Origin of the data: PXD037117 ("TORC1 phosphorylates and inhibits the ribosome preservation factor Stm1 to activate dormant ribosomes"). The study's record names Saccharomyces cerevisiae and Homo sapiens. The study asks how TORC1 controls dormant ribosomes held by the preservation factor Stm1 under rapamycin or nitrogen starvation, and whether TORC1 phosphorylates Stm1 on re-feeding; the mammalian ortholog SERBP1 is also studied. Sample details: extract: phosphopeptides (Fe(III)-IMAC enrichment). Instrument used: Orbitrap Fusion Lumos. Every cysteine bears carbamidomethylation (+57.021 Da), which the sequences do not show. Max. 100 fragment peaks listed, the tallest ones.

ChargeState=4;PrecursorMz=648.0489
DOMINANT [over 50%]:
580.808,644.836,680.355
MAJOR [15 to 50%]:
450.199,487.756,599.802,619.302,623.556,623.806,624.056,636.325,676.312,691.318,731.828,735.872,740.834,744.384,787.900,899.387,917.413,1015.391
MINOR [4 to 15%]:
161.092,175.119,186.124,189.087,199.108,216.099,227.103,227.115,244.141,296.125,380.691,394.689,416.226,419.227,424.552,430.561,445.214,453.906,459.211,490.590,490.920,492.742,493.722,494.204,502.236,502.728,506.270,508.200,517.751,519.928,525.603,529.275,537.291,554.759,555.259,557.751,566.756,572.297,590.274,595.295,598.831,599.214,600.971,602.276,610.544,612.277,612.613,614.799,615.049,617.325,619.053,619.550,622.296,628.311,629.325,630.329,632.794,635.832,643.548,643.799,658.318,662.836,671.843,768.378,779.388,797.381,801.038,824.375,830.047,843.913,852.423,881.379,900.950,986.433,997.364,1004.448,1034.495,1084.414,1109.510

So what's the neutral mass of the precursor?
2588.166 Da [(m/z − 1.00728) × 4].

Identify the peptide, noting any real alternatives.
1) TSNRYS[Phospho]PESQAQSVHHQRPGSR [probable]

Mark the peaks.
a2 (161.092) | y1 (175.119) | b2 (189.087) | internal PE-CO (199.108) | internal SQ (216.099) | internal PE (227.103) | y2-H2O (244.141) | b7-H3PO4^2+ (394.689) | y4 (416.226) | y7^2+ (419.227) | y12^3+ (453.906) | b8-H3PO4^2+ (459.211) | y8^2+ (487.756) | b9-H3PO4^2+ (502.728) | b8^2+ (508.200) | y14^3+ (525.603) | y9^2+ (537.291) | b10-H3PO4^2+ (566.756) | y10-NH3^2+ (572.297) | y10^2+ (580.808) | y16^3+ (600.971) | b11-H3PO4^2+ (602.276) | b5 (622.296) | precursor-H3PO4^4+ (623.556) | precursor-H3PO4^4+ iso1 (623.806) | precursor-H3PO4^4+ iso2 (624.056) | y11-H2O^2+ (635.832) | y11-NH3^2+ (636.325) | precursor-H2O^4+ (643.548) | precursor-NH3^4+ (643.799) | y11^2+ (644.836) | y12-NH3^2+ (671.843) | y12^2+ (680.355) | b6-H3PO4 (691.318) | y13-NH3^2+ (735.872) | y13^2+ (744.384) | y14-NH3^2+ (779.388) | y14^2+ (787.900) | y20^3+ (801.038) | y21^3+ (830.047) | y15-NH3^2+ (843.913) | y15^2+ (852.423) | y16^2+ (900.950) | b8-H3PO4 (917.413) | b9-H3PO4 (1004.448) | b8 (1015.391) | b9-H2O (1084.414)

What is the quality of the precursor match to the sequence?
The calculated value is m/z 648.0480, and the resulting error is +1.4 ppm.

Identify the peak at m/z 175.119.
The annotation at m/z 175.119 is y1, which stands for the last residue (R), charge 1+.